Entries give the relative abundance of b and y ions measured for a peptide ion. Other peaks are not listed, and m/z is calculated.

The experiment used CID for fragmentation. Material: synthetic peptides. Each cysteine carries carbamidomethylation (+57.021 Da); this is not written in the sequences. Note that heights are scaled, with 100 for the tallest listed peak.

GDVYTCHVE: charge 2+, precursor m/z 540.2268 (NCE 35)
173.056 , 2 <b2>;
247.129 , 3 <y2>;
272.124 , 29 <b3>;
384.188 , 11 <y3>;
404.668 , 12 <y6^2>;
417.166 , 5 <b7^2>;
435.187 , 33 <b4>;
454.203 , 50 <y7^2>;
466.700 , 6 <b8^2>;
645.266 , 93 <y5>;
696.266 , 5 <b6>;
808.329 , 100 <y6>;
833.325 , 3 <b7>;
907.398 , 7 <y7>;
932.393 , 16 <b8>

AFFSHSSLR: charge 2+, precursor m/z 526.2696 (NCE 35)
175.119 , 3 <y1>;
219.113 , 15 <b2>;
288.203 , 3 <y2>;
300.167 , 17 <y5^2>;
343.683 , 10 <y6^2>;
366.181 , 7 <b3>;
375.235 , 10 <y3>;
417.217 , 100 <y7^2>;
453.213 , 5 <b4>;
462.267 , 38 <y4>;
490.751 , 28 <y8^2>;
590.272 , 8 <b5>;
599.326 , 36 <y5>;
677.304 , 6 <b6>;
686.358 , 54 <y6>;
764.336 , 1 <b7>;
833.426 , 49 <y7>;
877.420 , 4 <b8>

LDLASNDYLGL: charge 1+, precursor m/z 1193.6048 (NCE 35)
465.271 , 1 <y4>;
614.314 , 3 <b6>;
694.341 , 4 <y6>;
729.341 , 11 <b7>;
781.373 , 11 <y7>;
852.410 , 6 <y8>;
892.405 , 40 <b8>;
965.494 , 10 <y9>;
1005.489 , 100 <b9>;
1062.510 , 37 <b10>;
1080.521 , 1 <y10>

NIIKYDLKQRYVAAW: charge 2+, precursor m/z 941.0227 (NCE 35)
341.218 , 6 <b3>;
609.303 , 2 <y5>;
632.377 , 6 <b5>;
636.875 , 2 <b10^2>;
706.870 , 2 <y11^2>;
718.406 , 8 <b11^2>;
747.404 , 14 <b6>;
765.404 , 10 <y6>;
767.941 , 63 <b12^2>;
770.917 , 15 <y12^2>;
803.459 , 48 <b13^2>;
827.459 , 22 <y13^2>;
838.978 , 100 <b14^2>;
860.488 , 7 <b7>;
884.001 , 3 <y14^2>;
893.463 , 16 <y7>;
988.583 , 5 <b8>;
1021.558 , 11 <y8>;
1116.641 , 4 <b9>;
1134.642 , 20 <y9>;
1249.669 , 14 <y10>;
1272.742 , 4 <b10>;
1412.732 , 21 <y11>;
1435.806 , 2 <b11>;
1534.874 , 2 <b12>;
1540.827 , 8 <y12>;
1653.911 , 2 <y13>

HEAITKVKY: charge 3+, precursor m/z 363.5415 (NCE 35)
182.081 , 38 <y1>;
267.109 , 25 <b2>;
269.173 , 7 <y4^2>;
276.642 , 8 <b5^2>;
310.176 , 11 <y2>;
319.697 , 40 <y5^2>;
338.146 , 53 <b3>;
340.690 , 5 <b6^2>;
376.239 , 7 <y6^2>;
390.224 , 8 <b7^2>;
409.245 , 34 <y3>;
411.758 , 11 <y7^2>;
451.230 , 38 <b4>;
454.272 , 100 <b8^2>;
476.279 , 15 <y8^2>;
537.340 , 25 <y4>;
552.278 , 13 <b5>;
638.387 , 13 <y5>;
680.373 , 5 <b6>;
779.441 , 7 <b7>

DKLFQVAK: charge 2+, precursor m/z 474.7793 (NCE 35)
147.113 , 6 <y1>;
218.150 , 5 <y2>;
244.129 , 20 <b2>;
317.218 , 7 <y3>;
357.213 , 23 <b3>;
366.208 , 2 <b6^2>;
401.727 , 47 <b7^2>;
417.266 , 75 <y7^2>;
445.277 , 10 <y4>;
504.282 , 5 <b4>;
592.345 , 65 <y5>;
632.340 , 3 <b5>;
705.429 , 100 <y6>;
731.409 , 4 <b6>;
802.446 , 20 <b7>

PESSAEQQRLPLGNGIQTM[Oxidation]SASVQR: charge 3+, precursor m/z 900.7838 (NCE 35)
303.178 , 7 <y2>;
314.135 , 7 <b3>;
401.167 , 2 <b4>;
402.246 , 11 <y3>;
448.219 , 5 <y8^2>;
472.204 , 9 <b5>;
489.278 , 30 <y4>;
507.236 , 20 <b9^2>;
512.248 , 5 <y9^2>;
560.315 , 20 <y5>;
563.778 , 16 <b10^2>;
568.790 , 7 <y10^2>;
597.301 , 5 <y11^2>;
601.246 , 14 <b6>;
612.304 , 18 <b11^2>;
647.347 , 41 <y6>;
654.322 , 5 <y12^2>;
668.846 , 14 <b12^2>;
682.833 , 9 <y13^2>;
697.357 , 18 <b13^2>;
729.305 , 16 <b7>;
739.375 , 7 <y14^2>;
754.379 , 36 <b14^2>;
782.889 , 32 <b15^2>;
787.901 , 73 <y15^2>;
794.383 , 39 <y7>;
839.431 , 61 <b16^2>;
844.443 , 32 <y16^2>;
857.364 , 41 <b8>;
922.494 , 32 <y17^2>;
953.984 , 14 <b18^2>;
986.523 , 34 <y18^2>;
1013.465 , 27 <b9>;
1023.489 , 91 <y9>;
1027.502 , 16 <b19^2>;
1050.553 , 41 <y19^2>;
1071.018 , 9 <b20^2>;
1106.537 , 18 <b21^2>;
1115.074 , 23 <y20^2>;
1126.549 , 93 <b10>;
1136.573 , 14 <y10>;
1150.592 , 41 <y21^2>;
1193.594 , 39 <y11>;
1199.587 , 9 <b23^2>;
1223.601 , 5 <b11>;
1237.624 , 100 <y23^2>;
1263.616 , 5 <b24^2>;
1302.146 , 11 <y24^2>;
1307.637 , 9 <y12>;
1336.686 , 16 <b12>;
1364.659 , 16 <y13>;
1393.707 , 7 <b13>;
1477.743 , 5 <y14>;
1507.750 , 5 <b14>;
1574.796 , 7 <y15>;
1677.855 , 5 <b16>

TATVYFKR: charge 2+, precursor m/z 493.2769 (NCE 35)
173.092 , 19 <b2>;
175.119 , 9 <y1>;
274.140 , 10 <b3>;
303.214 , 6 <y2>;
307.176 , 8 <y4^2>;
356.711 , 8 <y5^2>;
373.208 , 3 <b4>;
406.221 , 1 <b7^2>;
407.235 , 100 <y6^2>;
442.753 , 18 <y7^2>;
450.282 , 24 <y3>;
536.271 , 1 <b5>;
613.346 , 84 <y4>;
683.340 , 2 <b6>;
712.414 , 30 <y5>;
811.435 , 4 <b7>;
813.462 , 38 <y6>

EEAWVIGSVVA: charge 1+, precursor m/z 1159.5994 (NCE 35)
545.329 , 5 <y6>;
615.277 , 2 <b5>;
644.398 , 1 <y7>;
728.361 , 14 <b6>;
785.383 , 10 <b7>;
830.477 , 2 <y8>;
872.415 , 16 <b8>;
971.483 , 85 <b9>;
1070.552 , 100 <b10>

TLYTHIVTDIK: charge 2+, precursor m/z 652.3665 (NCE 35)
215.139 , 7 <b2>;
260.197 , 50 <y2>;
375.224 , 4 <y3>;
378.202 , 5 <b3>;
413.245 , 9 <y7^2>;
414.734 , 1 <b7^2>;
463.769 , 7 <y8^2>;
476.271 , 14 <y4>;
479.250 , 5 <b4>;
522.772 , 3 <b9^2>;
545.301 , 85 <y9^2>;
575.340 , 22 <y5>;
579.314 , 2 <b10^2>;
601.843 , 8 <y10^2>;
616.309 , 9 <b5>;
688.424 , 20 <y6>;
729.393 , 20 <b6>;
825.483 , 35 <y7>;
828.461 , 16 <b7>;
926.531 , 39 <y8>;
929.509 , 6 <b8>;
1044.536 , 100 <b9>;
1089.594 , 40 <y9>;
1157.620 , 15 <b10>

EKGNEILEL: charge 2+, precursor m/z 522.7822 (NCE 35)
215.108 , 9 <b4^2>;
258.145 , 3 <b2>;
261.145 , 51 <y2>;
374.229 , 66 <y3>;
392.714 , 7 <b7^2>;
429.209 , 9 <b4>;
457.235 , 87 <b8^2>;
458.261 , 40 <y8^2>;
487.313 , 39 <y4>;
558.252 , 20 <b5>;
616.355 , 7 <y5>;
671.336 , 44 <b6>;
784.420 , 100 <b7>;
787.420 , 13 <y7>;
913.463 , 84 <b8>;
915.515 , 3 <y8>

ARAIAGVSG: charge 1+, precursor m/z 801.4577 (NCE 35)
228.146 , 17 <b2>;
262.140 , 1 <y3>;
299.183 , 50 <b3>;
390.198 , 11 <y5>;
412.267 , 65 <b4>;
483.304 , 38 <b5>;
503.282 , 5 <y6>;
540.325 , 29 <b6>;
639.394 , 78 <b7>;
726.426 , 100 <b8>;
730.421 , 11 <y8>

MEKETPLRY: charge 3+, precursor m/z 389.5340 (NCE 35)
182.081 , 6 <y1>;
259.618 , 2 <b4^2>;
261.090 , 6 <b2>;
274.663 , 89 <y4^2>;
310.141 , 39 <b5^2>;
325.187 , 7 <y5^2>;
338.182 , 6 <y2>;
358.668 , 17 <b6^2>;
415.210 , 2 <b7^2>;
451.266 , 18 <y3>;
453.756 , 25 <y7^2>;
493.260 , 10 <b8^2>;
518.228 , 100 <b4>;
548.319 , 55 <y4>;
619.276 , 16 <b5>;
649.367 , 2 <y5>;
778.409 , 2 <y6>

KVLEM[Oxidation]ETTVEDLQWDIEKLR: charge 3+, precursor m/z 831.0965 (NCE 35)
288.203 , 8 <y2>;
329.716 , 8 <y5^2>;
341.255 , 4 <b3>;
387.229 , 4 <y6^2>;
416.298 , 24 <y3>;
424.215 , 4 <b7^2>;
470.297 , 6 <b4>;
480.269 , 22 <y7^2>;
524.273 , 4 <b9^2>;
544.298 , 8 <y8^2>;
545.341 , 24 <y4>;
588.794 , 4 <b10^2>;
600.840 , 30 <y9^2>;
617.333 , 4 <b5>;
646.308 , 12 <b11^2>;
658.425 , 50 <y5>;
702.850 , 8 <b12^2>;
722.875 , 20 <y11^2>;
746.375 , 30 <b6>;
766.879 , 16 <b13^2>;
772.409 , 20 <y12^2>;
773.452 , 60 <y6>;
822.933 , 24 <y13^2>;
847.423 , 8 <b7>;
859.919 , 8 <b14^2>;
873.457 , 10 <y14^2>;
917.432 , 8 <b15^2>;
937.978 , 22 <y15^2>;
948.471 , 18 <b8>;
959.531 , 100 <y7>;
1011.496 , 52 <y16^2>;
1038.496 , 4 <b17^2>;
1047.539 , 24 <b9>;
1076.017 , 34 <y17^2>;
1087.589 , 42 <y8>;
1102.543 , 6 <b18^2>;
1132.559 , 98 <y18^2>;
1159.085 , 14 <b19^2>;
1176.582 , 12 <b10>;
1182.094 , 58 <y19^2>;
1200.674 , 12 <y9>;
1291.609 , 30 <b11>;
1315.700 , 8 <y10>;
1404.693 , 12 <b12>;
1444.743 , 8 <y11>;
1532.751 , 10 <b13>;
1543.812 , 2 <y12>